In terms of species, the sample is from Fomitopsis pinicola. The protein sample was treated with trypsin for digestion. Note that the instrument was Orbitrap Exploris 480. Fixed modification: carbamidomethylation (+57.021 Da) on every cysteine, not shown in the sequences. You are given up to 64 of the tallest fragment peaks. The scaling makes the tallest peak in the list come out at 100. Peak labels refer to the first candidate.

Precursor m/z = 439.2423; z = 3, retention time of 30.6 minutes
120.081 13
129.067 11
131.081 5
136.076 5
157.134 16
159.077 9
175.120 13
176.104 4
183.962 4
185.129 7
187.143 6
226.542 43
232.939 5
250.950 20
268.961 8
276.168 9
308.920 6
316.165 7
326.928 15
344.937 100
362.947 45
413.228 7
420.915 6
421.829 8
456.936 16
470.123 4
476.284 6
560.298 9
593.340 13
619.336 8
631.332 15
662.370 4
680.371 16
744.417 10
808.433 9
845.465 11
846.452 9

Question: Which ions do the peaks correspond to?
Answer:
- 175.120: y1 +R
- 276.168: y2 +T
- 413.228: y3 +H
- 560.298: y4 +F
- 631.332: y5 +A
- 744.417: y6 +L
- 845.465: y7 +T
- 185.129: b2 +LA
- 157.134: a2
- 120.081: F immonium

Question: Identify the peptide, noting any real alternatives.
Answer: LATGQTLAFHTR
Certainty: very strong, 99%
Also possible: none

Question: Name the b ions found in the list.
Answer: b2.

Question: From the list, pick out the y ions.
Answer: y1, y2, y3, y4, y5, y6 and y7.